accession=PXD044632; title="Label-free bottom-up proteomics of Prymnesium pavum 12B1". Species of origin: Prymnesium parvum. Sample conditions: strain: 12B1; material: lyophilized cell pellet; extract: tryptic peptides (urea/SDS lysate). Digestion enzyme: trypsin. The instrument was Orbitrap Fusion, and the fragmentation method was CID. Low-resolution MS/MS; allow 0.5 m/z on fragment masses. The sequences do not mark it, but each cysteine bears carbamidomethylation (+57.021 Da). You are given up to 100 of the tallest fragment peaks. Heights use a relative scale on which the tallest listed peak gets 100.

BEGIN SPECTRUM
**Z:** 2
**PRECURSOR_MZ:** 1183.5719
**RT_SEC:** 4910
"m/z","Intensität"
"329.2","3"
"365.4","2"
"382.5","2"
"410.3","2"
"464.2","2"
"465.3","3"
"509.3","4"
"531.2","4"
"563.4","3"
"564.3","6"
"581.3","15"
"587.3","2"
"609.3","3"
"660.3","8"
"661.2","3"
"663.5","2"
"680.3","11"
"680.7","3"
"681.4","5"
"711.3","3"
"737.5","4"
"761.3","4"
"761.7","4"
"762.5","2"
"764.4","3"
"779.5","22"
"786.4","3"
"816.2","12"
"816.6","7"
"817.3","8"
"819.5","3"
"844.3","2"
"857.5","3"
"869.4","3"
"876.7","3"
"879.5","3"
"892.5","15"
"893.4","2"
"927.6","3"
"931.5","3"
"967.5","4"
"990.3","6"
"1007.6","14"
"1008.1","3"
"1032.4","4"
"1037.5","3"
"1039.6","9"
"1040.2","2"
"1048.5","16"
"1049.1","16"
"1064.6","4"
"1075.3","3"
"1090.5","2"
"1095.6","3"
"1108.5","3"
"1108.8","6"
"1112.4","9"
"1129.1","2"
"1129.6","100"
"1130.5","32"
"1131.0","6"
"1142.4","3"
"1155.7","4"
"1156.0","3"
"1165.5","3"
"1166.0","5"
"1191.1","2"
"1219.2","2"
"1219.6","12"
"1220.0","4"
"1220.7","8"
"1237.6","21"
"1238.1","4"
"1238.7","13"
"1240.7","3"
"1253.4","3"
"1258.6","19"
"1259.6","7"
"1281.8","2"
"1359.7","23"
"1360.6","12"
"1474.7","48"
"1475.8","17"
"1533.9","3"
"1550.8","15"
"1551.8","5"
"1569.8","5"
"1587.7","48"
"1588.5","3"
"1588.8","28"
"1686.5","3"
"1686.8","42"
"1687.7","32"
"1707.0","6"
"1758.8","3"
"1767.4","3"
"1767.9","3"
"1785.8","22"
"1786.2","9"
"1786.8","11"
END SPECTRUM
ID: AAGAPNVVVLDTEPTDGVESDGPR
Confidence: 99%
Mods: none
Precursor error: -4.4 ppm
Assigned peaks:
1129.6: y11
1474.7: y14
1587.7: y15
1686.8: y16
1130.5: y11 13C
1687.7: y16 13C
1359.7: y13
1785.8: y17
779.5: b9
1237.6: b13
1258.6: y12
1475.8: y14 13C
1048.5: y20^2
1550.8: b16
892.5: b10
581.3: b7
1007.6: b11
816.2: y8
1219.6: b13-18
1360.6: y13 13C
680.3: b8 or y13^2
1112.4: y11-17 or y22^2
1039.6: y20-18^2
660.3: y6
1259.6: y12 13C
564.3: b7-17
1707.0: b18
1551.8: b16 13C
531.2: y5
1032.4: y10
329.2: y3
465.3: b6-17
1767.9: y17-18
563.4: b7-18
661.2: y6 13C
1533.9: b16-17
931.5: y9
893.4: b10 13C
464.2: b6-18